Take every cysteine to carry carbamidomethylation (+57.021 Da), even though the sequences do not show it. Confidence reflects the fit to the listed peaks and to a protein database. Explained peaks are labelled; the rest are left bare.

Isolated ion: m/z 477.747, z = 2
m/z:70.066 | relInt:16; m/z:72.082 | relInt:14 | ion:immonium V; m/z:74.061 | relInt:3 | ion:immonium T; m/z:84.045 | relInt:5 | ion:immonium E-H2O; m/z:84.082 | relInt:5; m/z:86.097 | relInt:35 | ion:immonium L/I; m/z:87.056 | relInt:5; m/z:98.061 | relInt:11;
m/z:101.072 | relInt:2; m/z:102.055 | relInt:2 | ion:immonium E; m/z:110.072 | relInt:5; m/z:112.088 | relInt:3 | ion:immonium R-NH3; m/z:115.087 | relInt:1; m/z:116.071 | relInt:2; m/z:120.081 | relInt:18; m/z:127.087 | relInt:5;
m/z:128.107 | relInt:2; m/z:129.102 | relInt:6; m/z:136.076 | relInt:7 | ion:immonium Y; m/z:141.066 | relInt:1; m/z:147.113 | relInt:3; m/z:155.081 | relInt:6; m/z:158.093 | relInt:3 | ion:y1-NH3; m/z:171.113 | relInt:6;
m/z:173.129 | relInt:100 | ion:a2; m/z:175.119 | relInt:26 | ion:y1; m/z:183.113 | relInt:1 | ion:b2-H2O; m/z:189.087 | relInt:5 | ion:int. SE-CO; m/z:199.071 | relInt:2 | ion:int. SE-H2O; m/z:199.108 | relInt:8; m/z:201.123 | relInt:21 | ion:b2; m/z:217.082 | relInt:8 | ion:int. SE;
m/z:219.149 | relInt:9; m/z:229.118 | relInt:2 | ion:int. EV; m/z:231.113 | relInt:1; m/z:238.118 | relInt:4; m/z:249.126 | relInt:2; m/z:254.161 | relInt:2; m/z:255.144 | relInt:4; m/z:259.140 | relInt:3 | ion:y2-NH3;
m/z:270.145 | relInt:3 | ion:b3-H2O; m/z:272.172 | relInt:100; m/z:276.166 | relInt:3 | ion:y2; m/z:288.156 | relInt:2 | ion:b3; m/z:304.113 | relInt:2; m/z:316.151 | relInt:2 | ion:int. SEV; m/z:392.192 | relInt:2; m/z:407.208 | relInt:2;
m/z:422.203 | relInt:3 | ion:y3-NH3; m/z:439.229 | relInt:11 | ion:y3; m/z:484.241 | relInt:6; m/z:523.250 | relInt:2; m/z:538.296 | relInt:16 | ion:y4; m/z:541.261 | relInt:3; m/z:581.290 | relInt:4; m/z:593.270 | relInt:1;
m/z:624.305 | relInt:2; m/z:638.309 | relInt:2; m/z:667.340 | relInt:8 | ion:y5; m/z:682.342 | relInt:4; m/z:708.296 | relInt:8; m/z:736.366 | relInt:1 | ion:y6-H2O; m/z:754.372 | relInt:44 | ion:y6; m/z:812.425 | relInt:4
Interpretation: SLSEVYTR [99%]
Elemental formula: C41H67N11O15
Backbone bonds with an ion: 6 of 7
Protein match: Adventurous gliding motility protein AgmK (agmK, Q1D2V1)
Protein's organism: Myxococcus xanthus
Order not shown by the fragments: S1-L2

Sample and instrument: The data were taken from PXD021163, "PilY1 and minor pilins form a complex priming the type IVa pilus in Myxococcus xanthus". The sample is from Myxococcus xanthus DK 1622. Conditions of this sample: strain: DK1622 derivative. Proteolytic enzyme: trypsin. Instrument = Q Exactive.